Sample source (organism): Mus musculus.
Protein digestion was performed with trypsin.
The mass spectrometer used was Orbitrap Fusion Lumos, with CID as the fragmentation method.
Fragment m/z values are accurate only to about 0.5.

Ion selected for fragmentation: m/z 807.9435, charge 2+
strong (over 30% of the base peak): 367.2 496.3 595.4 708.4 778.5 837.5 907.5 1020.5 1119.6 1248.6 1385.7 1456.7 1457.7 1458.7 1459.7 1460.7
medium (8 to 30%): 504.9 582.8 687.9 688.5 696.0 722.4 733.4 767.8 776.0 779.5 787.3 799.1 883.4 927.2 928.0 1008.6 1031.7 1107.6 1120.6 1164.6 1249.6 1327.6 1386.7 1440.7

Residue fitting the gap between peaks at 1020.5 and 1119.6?
It works out to 99.1, which fits valine (V) (residue mass 99.1).

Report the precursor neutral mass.
The calculation (m/z − 1.00728) × 2 returns 1613.872 Da.

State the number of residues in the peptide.
Residues: 12.

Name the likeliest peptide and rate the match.
(tmt)-HEVLEGNVGYLR, 99%

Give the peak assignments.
{"y10": 1119.6, "y11": 1248.6, "y7": 778.5, "y9": 1020.5, "b2": 496.3, "b3": 595.4, "b5": 837.5, "y8": 907.5, "b4": 708.4, "b1": 367.2, "precursor-H2O++": 799.1, "b7": 1008.6, "b9++": 582.8, "b11": 1440.7, "y10 isotope": 1120.6, "y11 isotope": 1249.6, "b8": 1107.6, "b10": 1327.6, "b7++": 504.9, "y7 isotope": 779.5, "b9": 1164.6}

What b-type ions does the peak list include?
b1, b2, b3, b4, b5, b7, b8, b9, b10 and b11.

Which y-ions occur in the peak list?
y7, y8, y9, y10 and y11.

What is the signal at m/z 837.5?
Ion: b5. m/z: 837.5. Corresponds to the first 5 residues (HEVLE), charge 1+.

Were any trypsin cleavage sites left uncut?
There are none.